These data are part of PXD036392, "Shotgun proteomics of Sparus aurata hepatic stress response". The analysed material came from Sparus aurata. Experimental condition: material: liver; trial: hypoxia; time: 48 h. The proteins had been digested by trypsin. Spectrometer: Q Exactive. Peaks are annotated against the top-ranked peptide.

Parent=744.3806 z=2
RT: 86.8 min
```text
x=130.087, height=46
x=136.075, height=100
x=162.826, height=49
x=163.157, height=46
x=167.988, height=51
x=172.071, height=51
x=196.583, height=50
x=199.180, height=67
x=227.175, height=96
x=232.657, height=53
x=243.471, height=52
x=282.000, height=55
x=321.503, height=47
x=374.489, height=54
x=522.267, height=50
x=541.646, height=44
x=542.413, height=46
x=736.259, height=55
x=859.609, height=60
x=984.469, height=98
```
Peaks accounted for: 984.469 (y8); 227.175 (b2 +LL); 130.087 (y1-NH3); 199.180 (a2); 136.075 (imm. Y)
Candidate: LLYNGQYFENVK 0.60
Precursor neutral mass: 1486.747 Da